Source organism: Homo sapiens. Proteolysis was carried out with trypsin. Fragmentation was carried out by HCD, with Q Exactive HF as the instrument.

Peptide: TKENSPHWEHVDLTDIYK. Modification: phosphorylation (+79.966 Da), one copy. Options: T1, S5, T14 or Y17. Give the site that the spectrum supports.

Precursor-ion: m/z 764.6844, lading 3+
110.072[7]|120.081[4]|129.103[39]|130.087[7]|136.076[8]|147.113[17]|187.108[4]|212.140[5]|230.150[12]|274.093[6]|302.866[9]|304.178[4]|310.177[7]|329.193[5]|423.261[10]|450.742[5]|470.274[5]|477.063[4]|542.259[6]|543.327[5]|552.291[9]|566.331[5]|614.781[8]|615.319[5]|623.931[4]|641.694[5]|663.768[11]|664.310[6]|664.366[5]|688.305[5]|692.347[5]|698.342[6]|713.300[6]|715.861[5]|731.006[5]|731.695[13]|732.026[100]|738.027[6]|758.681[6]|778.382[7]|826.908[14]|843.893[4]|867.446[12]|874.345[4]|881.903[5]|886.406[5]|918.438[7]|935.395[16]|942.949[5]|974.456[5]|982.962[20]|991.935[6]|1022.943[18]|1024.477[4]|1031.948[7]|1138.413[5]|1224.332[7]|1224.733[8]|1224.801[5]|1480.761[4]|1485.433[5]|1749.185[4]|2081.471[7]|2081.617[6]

The modification is located at S5, i.e. TKENS[Phospho]PHWEHVDLTDIYK. b2 at 230.150 and y16++ at 1031.948 can be explained by S5 but not by T1. Compatible with b10++ at 663.768, y13++ at 826.908 and y7 at 867.446: S5. Not compatible: T14. The assignment to S5 agrees with y13++ at 826.908, y7 at 867.446 and b15++ at 935.395, while the assignment to Y17 does not.

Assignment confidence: 0.99
Interpreted peaks:
imm H: 110.072
y1-H2O: 129.103
y1-NH3: 130.087
imm Y: 136.076
y1: 147.113
b2-H2O: 212.140
b2: 230.150
y2: 310.177
y3: 423.261
b5-H3PO4: 542.259
y9++: 552.291
b10-H3PO4++: 614.781
b10++: 663.768
b11-H3PO4++: 664.310
y16+++: 688.305
b11++: 713.300
precursor-H3PO4+++: 732.026
precursor-H2O+++: 758.681
y12++: 778.382
y13++: 826.908
y7: 867.446
b7: 874.345
b15-H3PO4++: 886.406
y15-H3PO4++: 918.438
b15++: 935.395
b16-H3PO4++: 942.949
y16-H3PO4++: 982.962
b16++: 991.935
y16-H2O++: 1022.943
b17-H3PO4++: 1024.477
y16++: 1031.948